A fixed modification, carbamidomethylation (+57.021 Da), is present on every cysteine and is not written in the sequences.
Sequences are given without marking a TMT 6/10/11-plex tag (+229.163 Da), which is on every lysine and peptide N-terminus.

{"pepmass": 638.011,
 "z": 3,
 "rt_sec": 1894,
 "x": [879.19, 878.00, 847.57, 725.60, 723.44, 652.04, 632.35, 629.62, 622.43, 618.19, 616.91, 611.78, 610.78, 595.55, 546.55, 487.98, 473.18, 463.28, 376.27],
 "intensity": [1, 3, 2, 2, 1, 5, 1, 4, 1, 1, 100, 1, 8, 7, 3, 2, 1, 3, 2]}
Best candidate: SRSPSTESQLM[+15.9949]SK, 99%
Modified residues: oxidation on M11 | Formula: C73[13C]8H140N20[15N]2O28S | Calculated monoisotopic mass: 1911.0137 Da | Share of listed intensity explained: 13% | Cleavages seen: 3 of 12 | Protein match: Beta-adducin (Add2, Q9QYB8) | Measured neutral mass: 1911.011 Da
What each peak is: b9(2+) = 595.55; b10(2+) = 652.04; y2 = 463.28; b11(2+) = 725.60; y4 = 723.44

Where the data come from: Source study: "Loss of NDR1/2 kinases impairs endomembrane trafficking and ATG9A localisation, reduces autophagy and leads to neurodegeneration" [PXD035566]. Taxon: Mus musculus. Experimental condition: strain: C57BL/6J background; material: hippocampus; time: postnatal day 20; extract: total proteome (phospho-enrichment flow-through), high-pH reversed-phase fraction; tmt mix: 5 control and 5 Ndr1/2 double knockout hippocampi; fraction: high-pH fraction 4. Cleaved with trypsin. Instrument: Orbitrap Eclipse; fragmentation: CID. Expect fragment mass errors of up to 0.5 m/z.